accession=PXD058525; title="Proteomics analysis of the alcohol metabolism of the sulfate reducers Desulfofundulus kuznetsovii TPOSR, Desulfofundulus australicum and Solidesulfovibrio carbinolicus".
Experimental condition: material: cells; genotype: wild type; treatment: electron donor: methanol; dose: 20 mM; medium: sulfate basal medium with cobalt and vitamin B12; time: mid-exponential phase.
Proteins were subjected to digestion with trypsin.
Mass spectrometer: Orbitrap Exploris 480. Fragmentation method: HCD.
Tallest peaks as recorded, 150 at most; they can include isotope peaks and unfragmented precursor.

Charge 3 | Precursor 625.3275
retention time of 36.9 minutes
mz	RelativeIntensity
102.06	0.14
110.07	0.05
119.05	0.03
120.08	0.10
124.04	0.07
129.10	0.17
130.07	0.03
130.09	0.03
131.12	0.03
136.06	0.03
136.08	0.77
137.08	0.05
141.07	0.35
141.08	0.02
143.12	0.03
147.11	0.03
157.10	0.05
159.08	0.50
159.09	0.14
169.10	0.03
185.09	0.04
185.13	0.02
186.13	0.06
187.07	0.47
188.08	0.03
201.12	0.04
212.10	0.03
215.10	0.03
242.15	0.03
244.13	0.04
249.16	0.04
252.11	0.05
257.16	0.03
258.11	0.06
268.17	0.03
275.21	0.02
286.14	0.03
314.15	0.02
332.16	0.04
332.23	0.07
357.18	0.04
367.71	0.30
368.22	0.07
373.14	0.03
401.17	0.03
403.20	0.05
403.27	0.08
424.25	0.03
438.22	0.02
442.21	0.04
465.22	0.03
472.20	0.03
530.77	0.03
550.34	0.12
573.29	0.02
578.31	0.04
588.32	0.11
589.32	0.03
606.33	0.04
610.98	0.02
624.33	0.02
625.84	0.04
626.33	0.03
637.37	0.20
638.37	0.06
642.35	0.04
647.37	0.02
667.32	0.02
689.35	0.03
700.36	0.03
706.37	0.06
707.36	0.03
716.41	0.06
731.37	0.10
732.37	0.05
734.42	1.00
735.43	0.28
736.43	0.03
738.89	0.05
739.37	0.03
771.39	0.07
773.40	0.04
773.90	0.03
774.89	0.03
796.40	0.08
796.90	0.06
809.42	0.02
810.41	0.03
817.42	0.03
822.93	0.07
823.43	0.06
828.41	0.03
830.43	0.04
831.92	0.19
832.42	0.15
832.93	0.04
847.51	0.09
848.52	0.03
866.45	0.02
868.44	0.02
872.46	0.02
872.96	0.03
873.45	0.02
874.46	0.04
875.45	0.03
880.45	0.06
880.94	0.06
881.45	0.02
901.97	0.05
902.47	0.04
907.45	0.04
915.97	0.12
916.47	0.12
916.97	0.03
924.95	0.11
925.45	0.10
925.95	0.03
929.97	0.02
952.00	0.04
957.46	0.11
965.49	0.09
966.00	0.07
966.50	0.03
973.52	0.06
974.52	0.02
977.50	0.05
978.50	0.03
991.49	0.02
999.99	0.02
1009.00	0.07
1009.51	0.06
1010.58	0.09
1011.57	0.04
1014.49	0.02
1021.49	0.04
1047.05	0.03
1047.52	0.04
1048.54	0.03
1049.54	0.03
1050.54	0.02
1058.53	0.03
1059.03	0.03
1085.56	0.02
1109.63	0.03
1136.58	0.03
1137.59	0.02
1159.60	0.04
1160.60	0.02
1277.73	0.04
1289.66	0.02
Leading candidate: IQDIVEQAFVSANHFR 90%
Chemical formula: C84H128N24O25 | Calculated mass: 1872.9482 Da | Explained intensity: 9% | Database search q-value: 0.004 | Protein: Ribonucleoside triphosphate reductase (C3Y92_01000, A0A4P6HQ04) | Order not fixed by the main ion series: I4-Q7, S11-A12, N13-R16
Peak annotations:
mz,ion
102.06,E immonium
110.07,H immonium
120.08,F immonium
242.15,b_2
314.15,y_5-17^2
357.18,b_3
442.21,y_3-17
573.29,y_4
731.37,y_6
732.37,y_6+i
809.42,b_7-17
830.43,y_7
880.45,b_8-17
880.94,y_15^2
881.45,b_8-17+i
977.50,y_8
978.50,y_8+i
1048.54,y_9
1049.54,y_9+i
1050.54,y_9+2i
Further peaks fit a co-eluting peptide: GEADVDKLEWGALNVHNPAVYLPSFAGKK [z=5] - y_1 147.11, b_2 187.07, b_3 258.11, y_2 275.21, y_3 332.23, b_4 373.14, y_4 403.27, b_5 472.20, y_5 550.34, y_6 637.37, y_7 734.42, b_8 828.41, y_8 847.51, b_9 957.46, y_9 1010.58, y_12 1277.73